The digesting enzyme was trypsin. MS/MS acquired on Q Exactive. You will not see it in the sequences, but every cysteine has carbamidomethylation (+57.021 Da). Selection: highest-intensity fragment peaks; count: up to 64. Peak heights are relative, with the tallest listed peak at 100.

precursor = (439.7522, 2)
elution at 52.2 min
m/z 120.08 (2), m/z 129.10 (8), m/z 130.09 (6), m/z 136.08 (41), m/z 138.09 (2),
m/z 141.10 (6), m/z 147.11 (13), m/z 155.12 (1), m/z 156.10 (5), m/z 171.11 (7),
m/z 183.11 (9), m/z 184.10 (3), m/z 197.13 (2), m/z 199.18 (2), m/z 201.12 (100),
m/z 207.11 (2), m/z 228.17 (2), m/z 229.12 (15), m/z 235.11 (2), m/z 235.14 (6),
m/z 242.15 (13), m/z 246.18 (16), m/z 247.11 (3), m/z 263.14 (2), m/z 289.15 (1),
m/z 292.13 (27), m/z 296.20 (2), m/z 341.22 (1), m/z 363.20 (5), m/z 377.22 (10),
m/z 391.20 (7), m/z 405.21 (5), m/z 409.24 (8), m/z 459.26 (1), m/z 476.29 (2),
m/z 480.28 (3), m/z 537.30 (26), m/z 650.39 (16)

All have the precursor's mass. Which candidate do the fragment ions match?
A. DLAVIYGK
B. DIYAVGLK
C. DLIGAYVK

Pick C, DLIGAYVK.

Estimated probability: 99%
Peak assignments:
ion	m/z
y1-H2O	129.10
y1-NH3	130.09
imm Y	136.08
y1	147.11
int(IG)	171.11
a2	201.12
int(AY-CO)	207.11
y2-H2O	228.17
b2	229.12
int(AY)	235.11
int(YV-CO)	235.14
int(IGA)	242.15
y2	246.18
int(YV)	263.14
int(GAY)	292.13
int(GAYV)	391.20
int(IGAY)	405.21
y3	409.24
y4	480.28
y5	537.30
y6	650.39